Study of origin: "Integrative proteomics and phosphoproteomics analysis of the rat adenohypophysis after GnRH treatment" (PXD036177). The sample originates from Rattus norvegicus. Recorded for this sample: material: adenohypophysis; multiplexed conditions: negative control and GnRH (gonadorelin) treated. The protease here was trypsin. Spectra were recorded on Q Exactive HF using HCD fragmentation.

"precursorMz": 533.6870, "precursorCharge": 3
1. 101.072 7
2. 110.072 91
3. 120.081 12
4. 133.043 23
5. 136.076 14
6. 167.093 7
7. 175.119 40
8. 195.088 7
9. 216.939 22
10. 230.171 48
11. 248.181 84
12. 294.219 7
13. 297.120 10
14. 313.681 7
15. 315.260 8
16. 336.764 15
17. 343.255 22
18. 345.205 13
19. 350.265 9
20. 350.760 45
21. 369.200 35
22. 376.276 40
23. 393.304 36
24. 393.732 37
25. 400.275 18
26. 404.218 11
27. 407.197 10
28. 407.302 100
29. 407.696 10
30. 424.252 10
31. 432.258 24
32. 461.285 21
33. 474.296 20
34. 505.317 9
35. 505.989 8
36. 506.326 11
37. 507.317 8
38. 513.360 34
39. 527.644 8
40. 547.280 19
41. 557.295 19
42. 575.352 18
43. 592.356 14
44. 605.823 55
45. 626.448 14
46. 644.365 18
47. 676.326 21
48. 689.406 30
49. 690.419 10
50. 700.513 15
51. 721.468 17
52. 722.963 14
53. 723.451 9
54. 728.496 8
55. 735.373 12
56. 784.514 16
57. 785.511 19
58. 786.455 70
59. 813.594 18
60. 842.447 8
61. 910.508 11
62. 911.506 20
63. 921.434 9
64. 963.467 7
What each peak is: 376.276 y1 +K(tmt), 505.317 y2 +E, 592.356 y3 +S, 689.406 y4 +P, 345.205 y4++, 786.455 y5 +P, 393.732 y5++, 294.219 b1++ +(tmt)-K(tmt), 700.513 b2 +L, 350.760 b2++, 813.594 b3 +L, 407.302 b3++, 230.171 tag ion
Call: (tmt)-K(tmt)LLPPSEK(tmt)
P(correct): 99%
PTMs: a TMT 6/10/11-plex tag on the N-terminus, a TMT 6/10/11-plex tag on K1 and a TMT 6/10/11-plex tag on K8
Formula: C66[13C]12H134N13[15N]3O18
Monoisotopic mass: 1598.0376 Da
Matched intensity: 32%
Bonds covered: 7 of 7
Source protein: Heterogeneous nuclear ribonucleoprotein U-like protein 2 (Hnrnpul2, A6HZV0)
Organism: Rattus norvegicus
Observed mass: 1598.039 Da
Order not shown by the fragments: none